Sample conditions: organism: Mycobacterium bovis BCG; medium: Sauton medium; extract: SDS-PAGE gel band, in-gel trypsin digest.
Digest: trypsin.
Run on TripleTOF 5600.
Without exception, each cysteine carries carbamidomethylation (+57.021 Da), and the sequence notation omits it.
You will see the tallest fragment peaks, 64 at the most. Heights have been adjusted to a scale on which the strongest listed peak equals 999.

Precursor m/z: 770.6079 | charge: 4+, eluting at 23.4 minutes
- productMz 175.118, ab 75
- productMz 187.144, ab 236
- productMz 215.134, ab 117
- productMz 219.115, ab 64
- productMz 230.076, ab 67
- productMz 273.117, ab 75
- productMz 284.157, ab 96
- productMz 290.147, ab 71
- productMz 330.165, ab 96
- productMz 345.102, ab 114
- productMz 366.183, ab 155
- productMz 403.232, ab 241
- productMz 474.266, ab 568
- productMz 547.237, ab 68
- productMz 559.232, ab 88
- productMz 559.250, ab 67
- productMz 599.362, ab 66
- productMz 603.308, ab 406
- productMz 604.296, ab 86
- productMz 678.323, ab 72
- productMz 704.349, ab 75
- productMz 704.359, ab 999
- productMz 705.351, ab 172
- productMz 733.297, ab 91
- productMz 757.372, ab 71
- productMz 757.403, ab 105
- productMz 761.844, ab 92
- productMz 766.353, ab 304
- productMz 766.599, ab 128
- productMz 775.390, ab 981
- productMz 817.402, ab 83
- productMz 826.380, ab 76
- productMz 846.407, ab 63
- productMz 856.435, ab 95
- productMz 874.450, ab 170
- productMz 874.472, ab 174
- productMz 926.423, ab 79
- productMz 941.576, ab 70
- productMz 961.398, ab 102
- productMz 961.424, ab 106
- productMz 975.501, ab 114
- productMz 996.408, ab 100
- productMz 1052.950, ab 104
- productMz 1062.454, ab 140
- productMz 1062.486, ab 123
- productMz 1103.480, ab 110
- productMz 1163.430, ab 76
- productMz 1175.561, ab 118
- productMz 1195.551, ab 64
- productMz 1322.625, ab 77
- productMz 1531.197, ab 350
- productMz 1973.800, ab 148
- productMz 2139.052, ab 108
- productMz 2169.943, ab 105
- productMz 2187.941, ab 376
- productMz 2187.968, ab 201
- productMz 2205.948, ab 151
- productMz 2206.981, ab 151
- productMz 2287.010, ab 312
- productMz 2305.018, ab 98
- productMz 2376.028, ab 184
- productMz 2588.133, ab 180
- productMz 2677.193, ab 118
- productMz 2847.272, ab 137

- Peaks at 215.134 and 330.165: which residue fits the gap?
  Peak-to-peak difference 115.031; matches aspartate (D), residue mass 115.027.

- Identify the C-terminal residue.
  R, that is, arginine.

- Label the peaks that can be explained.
  175.118 = y1, 290.147 = y2, 403.232 = y3, 474.266 = y4, 603.308 = y5, 704.359 = y6, 775.390 = y7, 874.472 = y8, 975.501 = y9, 215.134 = b2, 330.165 = b3, 559.232 = b5, 1163.430 = b10, 996.408 = b18++, 1052.950 = b19++, 2205.948 = b20, 1103.480 = b20++, 2305.018 = b21, 2376.028 = b22, 2677.193 = b25, 273.117 = y2-NH3, 757.372 = y7-H2O, 856.435 = y8-H2O, 1195.551 = y22-H2O++, 2847.272 = y26-H2O, 1973.800 = b18-H2O, 2187.941 = b20-H2O, 2287.010 = b21-H2O, 2588.133 = b24-H2O, 187.144 = a2, 766.353 = precursor-NH3++++, 230.076 = internal DN, 345.102 = internal DND, 705.351 = y6 13C, 766.599 = precursor-NH3++++ 13C, 2206.981 = b20 13C

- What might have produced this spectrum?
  {"TIDNDIDCTDVTFGHDTALTVATEAIDR": "99%"}

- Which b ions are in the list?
  b2, b3, b5, b10, b18, b19, b20, b21, b22 and b25.

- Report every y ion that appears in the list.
  y1, y2, y3, y4, y5, y6, y7, y8 and y9.

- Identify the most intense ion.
  m/z 704.359 = y6; the last 6 residues (TEAIDR), charge 1+.

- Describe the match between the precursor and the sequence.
  theoretical_mz=770.6095; error=-2.0 ppm.